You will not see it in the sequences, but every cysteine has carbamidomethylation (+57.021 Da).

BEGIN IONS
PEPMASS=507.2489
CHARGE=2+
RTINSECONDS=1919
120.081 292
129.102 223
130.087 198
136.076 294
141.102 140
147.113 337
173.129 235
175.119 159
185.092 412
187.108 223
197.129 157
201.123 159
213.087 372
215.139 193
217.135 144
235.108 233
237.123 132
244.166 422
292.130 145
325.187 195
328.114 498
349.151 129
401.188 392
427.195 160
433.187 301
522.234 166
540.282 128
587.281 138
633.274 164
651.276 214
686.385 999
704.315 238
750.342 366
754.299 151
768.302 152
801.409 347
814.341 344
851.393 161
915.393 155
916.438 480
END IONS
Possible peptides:
- PDDPSNQIK	0.99
Modified residues: none
Error: +0.7 ppm
Bond coverage: 5 of 8
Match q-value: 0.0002
Observed mass: 1012.483 Da
Residues the ladder does not order: P4-Q7
Assigned peaks:
  129.102 y1-H2O
  130.087 y1-NH3
  147.113 y1
  185.092 a2
  213.087 b2
  328.114 b3
  427.195 internal-PSNQ
  540.282 internal-PSNQI
  686.385 y6
  754.299 b7
  801.409 y7
  916.438 y8

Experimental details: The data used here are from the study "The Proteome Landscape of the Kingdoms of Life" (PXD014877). Recorded for this sample: organism: Gallus gallus; fraction: high-pH fraction 7. Protease: trypsin. Fragmentation was carried out by HCD, with Q Exactive as the instrument.